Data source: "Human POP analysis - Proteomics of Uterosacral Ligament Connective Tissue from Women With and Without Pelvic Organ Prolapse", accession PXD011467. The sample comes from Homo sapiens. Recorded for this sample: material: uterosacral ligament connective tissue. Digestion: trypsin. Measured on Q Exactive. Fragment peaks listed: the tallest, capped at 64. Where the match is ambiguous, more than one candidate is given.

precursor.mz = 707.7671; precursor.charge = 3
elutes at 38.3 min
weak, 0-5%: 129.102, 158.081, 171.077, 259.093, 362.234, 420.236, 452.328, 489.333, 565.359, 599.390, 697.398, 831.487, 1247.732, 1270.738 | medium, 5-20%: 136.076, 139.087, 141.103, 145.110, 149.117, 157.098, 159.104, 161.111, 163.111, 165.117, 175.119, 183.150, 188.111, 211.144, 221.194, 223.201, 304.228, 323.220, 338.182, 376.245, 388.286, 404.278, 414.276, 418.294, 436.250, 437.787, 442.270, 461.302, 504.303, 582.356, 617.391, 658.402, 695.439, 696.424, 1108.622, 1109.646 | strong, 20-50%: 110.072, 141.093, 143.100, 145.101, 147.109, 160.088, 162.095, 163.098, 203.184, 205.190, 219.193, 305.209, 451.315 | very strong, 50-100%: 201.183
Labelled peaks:
mz,ion
451.315,y_1
565.359,y_2
1247.732,y_8
442.270,b_1
437.787,b_2²⁺
599.390,b_5²⁺
414.276,a_1
110.072,imm(H)
305.209,intact tag
Proposed sequence: (itraq8)-HK(itraq8)PLLIDMNK(itraq8) (prob. 90%)
Modified residues: an iTRAQ 8-plex tag on the N-terminus, an iTRAQ 8-plex tag on K2 and an iTRAQ 8-plex tag on K10 | Chemical formula: C75[13C]21H165N24[15N]3O23S | Error: -5.3 ppm | Share of listed intensity explained: 14% | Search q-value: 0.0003 | Protein match: Plectin (PLEC, Q15149) | Protein's organism: Homo sapiens | Precursor neutral mass: 2120.279 Da | Order taken from the database: P3-L5, I6-M8